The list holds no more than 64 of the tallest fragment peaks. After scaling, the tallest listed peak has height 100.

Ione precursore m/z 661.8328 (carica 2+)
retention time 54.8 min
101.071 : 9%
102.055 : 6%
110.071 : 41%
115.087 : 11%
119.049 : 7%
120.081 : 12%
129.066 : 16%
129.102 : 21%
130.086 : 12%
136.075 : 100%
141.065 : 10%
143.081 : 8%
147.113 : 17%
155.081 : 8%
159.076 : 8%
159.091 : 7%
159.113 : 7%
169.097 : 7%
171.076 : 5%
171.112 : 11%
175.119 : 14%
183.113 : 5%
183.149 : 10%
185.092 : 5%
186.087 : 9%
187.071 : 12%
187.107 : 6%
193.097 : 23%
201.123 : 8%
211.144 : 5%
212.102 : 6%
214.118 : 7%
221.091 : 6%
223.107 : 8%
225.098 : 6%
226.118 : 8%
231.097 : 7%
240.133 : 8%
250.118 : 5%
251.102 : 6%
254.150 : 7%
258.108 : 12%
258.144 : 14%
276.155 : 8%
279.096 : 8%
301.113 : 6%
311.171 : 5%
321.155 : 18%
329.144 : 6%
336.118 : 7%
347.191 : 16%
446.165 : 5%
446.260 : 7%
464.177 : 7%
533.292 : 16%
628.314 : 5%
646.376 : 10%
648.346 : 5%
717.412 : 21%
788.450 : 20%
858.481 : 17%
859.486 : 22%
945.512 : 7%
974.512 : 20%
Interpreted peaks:
101.071 a2
102.055 immonium E
115.087 int AA-CO
129.066 b2
129.102 y1-H2O
130.086 y1-NH3
136.075 immonium Y
143.081 int AA
147.113 y1
159.076 int DA-CO
159.113 int SV-CO
169.097 int SV-H2O
171.112 int VA
183.113 int LS-H2O
186.087 b3
187.071 int DA
187.107 int SV
193.097 int GY-CO
201.123 int LS
214.118 int AAA
221.091 int GY
251.102 int YD-CO
258.108 int DAA
258.144 y2-H2O
276.155 y2
279.096 int YD
329.144 int DAAA
336.118 int GYD
347.191 y3
446.165 b5-H2O
446.260 y4
464.177 b5
533.292 y5
646.376 y6
717.412 y7
788.450 y8
859.486 y9
974.512 y10
Match: AGGYDAAALSVAEK
Confidence: 99%
Could also be: none
Chemical formula: C57H91N15O21
Bond coverage: 12 of 13
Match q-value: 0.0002
Protein: BMA-STL-1 (bma-stl-1, A0A0J9Y712)
Species: Brugia malayi
Order taken from the database: A1-G2

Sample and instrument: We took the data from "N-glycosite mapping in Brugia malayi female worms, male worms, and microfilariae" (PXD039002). Sample origin: Brugia malayi. Recorded for this sample: material: microfilariae; time: microfilariae; treatment: PNGase F deglycosylation in 18O water; extract: total tryptic peptides (no enrichment). Peptides were produced with trypsin as the protease. Instrument = Q Exactive; fragmentation = HCD.